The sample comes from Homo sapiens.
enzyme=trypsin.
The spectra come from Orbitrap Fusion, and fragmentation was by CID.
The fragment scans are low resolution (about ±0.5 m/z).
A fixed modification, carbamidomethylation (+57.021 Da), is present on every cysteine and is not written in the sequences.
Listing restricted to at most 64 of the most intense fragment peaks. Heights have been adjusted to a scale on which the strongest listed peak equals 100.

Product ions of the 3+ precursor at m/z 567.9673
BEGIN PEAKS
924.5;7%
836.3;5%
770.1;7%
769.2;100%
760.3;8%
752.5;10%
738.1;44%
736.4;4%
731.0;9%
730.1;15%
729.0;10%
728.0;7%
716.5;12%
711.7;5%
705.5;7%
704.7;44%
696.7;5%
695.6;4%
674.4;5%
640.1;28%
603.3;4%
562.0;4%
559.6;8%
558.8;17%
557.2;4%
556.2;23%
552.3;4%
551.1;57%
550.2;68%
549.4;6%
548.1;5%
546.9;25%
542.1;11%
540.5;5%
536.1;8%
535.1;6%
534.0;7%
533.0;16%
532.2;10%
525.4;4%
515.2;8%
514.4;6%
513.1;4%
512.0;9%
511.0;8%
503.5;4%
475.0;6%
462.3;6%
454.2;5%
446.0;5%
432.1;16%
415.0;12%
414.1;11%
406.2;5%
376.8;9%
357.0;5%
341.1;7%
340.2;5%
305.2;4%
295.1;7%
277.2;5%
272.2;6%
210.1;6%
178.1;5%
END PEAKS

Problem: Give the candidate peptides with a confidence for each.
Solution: VKPLLQVSRQEEEM[Oxidation]
ID confidence: high, 99%

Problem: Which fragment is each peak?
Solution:
  277.2 y2-H2O
  295.1 y2
  406.2 y3-H2O
  640.1 b11^2
  704.7 b12^2
  729.0 y12-H2O^2
  738.1 y12^2
  769.2 b13^2
  924.5 y7